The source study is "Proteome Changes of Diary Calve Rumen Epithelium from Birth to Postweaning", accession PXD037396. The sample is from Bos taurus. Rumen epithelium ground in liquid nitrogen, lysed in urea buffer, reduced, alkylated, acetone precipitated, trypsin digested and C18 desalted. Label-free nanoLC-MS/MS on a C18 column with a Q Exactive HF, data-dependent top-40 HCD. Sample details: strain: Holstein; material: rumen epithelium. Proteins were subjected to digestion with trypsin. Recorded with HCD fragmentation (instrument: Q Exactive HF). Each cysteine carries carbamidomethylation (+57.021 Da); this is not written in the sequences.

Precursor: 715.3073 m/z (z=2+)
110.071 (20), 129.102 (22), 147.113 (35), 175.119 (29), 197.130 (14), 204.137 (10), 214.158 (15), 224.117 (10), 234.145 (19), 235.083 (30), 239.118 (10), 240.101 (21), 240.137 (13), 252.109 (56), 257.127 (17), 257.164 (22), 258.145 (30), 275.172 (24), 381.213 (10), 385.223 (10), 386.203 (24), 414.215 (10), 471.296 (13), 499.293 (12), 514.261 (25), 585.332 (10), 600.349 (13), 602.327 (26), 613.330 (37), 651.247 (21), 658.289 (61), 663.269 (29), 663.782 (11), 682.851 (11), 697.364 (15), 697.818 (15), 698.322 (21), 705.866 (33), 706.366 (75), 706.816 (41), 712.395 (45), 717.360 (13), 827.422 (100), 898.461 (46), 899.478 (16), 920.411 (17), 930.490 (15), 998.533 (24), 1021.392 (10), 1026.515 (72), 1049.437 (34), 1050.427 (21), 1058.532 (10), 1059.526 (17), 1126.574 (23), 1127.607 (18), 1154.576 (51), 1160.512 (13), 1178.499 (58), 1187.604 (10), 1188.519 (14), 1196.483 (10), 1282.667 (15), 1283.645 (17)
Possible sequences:
* NHEEEMKEFSK and a sodium ion in place of a proton (+21.982 Da), position not fixed by the fragments | 0.90
Protein: IF rod domain-containing protein (KRT13, A0A3Q1LJB2)
Protein positions: 238-248
Species: Bos taurus
Interpreted peaks: y1 = 147.113 | y2 = 234.145 | y3 = 381.213 | y7 = 920.411 | y9 = 1178.499 | y10 2+ = 658.289 | b2 = 252.109 | y1-H2O = 129.102 | b2-NH3 = 235.083 | a2 = 224.117 | imm H = 110.071